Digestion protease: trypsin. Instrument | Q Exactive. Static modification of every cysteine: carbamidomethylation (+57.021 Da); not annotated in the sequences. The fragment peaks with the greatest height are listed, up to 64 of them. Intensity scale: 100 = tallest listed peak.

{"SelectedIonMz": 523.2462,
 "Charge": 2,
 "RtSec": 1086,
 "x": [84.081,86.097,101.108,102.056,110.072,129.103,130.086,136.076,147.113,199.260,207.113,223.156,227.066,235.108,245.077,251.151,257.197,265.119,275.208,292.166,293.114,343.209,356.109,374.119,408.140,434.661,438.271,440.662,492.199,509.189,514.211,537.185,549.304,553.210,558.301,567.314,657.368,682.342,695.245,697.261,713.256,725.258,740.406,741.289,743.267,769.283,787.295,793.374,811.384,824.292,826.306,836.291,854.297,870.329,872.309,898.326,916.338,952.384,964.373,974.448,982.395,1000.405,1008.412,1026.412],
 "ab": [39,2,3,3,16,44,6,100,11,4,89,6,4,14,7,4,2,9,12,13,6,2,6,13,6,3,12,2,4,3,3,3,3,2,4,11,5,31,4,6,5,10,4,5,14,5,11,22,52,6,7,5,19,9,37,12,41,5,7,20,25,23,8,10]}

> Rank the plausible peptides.
AYEDEYKK - 99%

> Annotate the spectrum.
ion	m/z
imm(Y)	136.076
a2	207.113
y6	811.384
y1-H2O	129.103
imm(K-NH3)	84.081
y5	682.342
y6-H2O	793.374
y7	974.448
b2	235.108
internal-EDE	374.119
internal-YK	292.166
y2	275.208
y3	438.271
y4	567.314
y1	147.113
internal-YE-CO	265.119
internal-ED	245.077
internal-EDE-H2O	356.109
internal-YED	408.140
y1-NH3	130.086
internal-YE	293.114
internal-ED-H2O	227.066
imm(E)	102.056
imm(K)	101.108
y4-H2O	549.304
internal-YEDE	537.185
y2-H2O	257.197

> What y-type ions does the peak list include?
y1, y2, y3, y4, y5, y6 and y7.

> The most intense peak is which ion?
The ion imm(Y) accounts for m/z 136.076: the immonium ion of tyrosine.

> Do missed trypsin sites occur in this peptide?
Cleavage did not occur after K7; the total is 1.